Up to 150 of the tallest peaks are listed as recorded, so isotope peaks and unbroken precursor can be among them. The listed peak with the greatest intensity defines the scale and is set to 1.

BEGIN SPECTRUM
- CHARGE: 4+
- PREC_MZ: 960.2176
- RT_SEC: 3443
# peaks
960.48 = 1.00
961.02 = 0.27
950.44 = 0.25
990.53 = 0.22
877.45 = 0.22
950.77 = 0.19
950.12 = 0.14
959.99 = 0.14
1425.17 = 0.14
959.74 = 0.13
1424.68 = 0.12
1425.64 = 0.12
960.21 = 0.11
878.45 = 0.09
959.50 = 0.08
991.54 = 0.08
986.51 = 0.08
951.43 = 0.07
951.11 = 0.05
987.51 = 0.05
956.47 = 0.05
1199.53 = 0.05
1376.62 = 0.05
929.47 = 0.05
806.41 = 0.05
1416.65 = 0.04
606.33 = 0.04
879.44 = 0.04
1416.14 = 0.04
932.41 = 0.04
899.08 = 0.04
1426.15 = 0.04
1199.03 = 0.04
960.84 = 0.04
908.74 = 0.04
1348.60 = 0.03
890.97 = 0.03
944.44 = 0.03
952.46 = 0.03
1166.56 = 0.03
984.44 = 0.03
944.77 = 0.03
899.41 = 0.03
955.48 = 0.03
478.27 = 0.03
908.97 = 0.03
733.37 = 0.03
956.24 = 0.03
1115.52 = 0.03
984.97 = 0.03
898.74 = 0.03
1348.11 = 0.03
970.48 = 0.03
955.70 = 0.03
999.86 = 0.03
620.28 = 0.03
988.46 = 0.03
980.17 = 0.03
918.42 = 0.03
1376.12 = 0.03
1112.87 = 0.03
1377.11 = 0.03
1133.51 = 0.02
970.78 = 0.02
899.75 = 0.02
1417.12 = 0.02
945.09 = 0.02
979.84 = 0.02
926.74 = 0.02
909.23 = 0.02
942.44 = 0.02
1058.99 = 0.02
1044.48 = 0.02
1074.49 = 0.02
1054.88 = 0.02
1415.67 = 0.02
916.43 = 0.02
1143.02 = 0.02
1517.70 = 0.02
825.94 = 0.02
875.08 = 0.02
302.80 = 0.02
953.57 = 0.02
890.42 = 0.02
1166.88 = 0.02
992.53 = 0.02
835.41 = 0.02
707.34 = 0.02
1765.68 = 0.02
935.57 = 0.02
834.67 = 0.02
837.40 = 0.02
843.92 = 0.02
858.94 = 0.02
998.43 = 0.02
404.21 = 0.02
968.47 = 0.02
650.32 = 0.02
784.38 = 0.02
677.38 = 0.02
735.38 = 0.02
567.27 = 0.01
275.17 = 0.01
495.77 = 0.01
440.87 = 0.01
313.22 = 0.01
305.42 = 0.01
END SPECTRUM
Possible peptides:
1) AVAVHQAEALPGPSLDQWHRSAGEDNDGPVLTDEQK	0.99
PTMs: none; Theoretical neutral mass: 3836.8354 Da; Error: +1.5 ppm; Share of listed intensity explained: 35%; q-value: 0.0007; Residues whose order the peaks leave open: A1-V4, P13-S14, D16-W18, H19-D25, N26-D27, P29-V30, T32-D33, Q35-K36
Fragment ions:
mz,ion
275.17,y2
404.21,y3
478.27,b5
495.77,b10++
567.27,internal WHRS
606.33,b6
620.28,y5
677.38,b7
733.37,y6
806.41,b8
837.40,y22+++
875.08,b25+++
877.45,b9
878.45,b9 isotope
898.74,y24+++
899.08,y24+++ isotope
899.41,y24+++ 2nd isotope
899.75,y24+++ 3rd isotope
929.47,y8
950.12,y26+++
955.70,p-H2O++++
960.21,p++++
984.44,y18++
986.51,y9
987.51,y9 isotope
990.53,b10
991.54,b10 isotope
1166.56,y32+++
1199.03,y21++
1199.53,y21++ isotope
1376.12,y25++
1376.62,y25++ isotope
1415.67,y26-H2O++
1416.14,y26-NH3++
1416.65,y26-NH3++ isotope
1424.68,y26++
1425.17,y26++ isotope

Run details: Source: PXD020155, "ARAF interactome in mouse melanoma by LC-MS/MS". Material from Mus musculus was analysed. The study asks which proteins bind ARAF in NRAS-mutated mouse melanoma cells. Endogenous ARAF was immunoprecipitated from ARAF-only cells (BRAF and CRAF double knockout, 5 replicates) and from control cells with shRNA knockdown of ARAF (4 replicates). The immune complexes were compared by label-free quantitative LC-MS/MS. The digest was prepared with trypsin. Spectra from Q Exactive HF-X, fragmentation method HCD.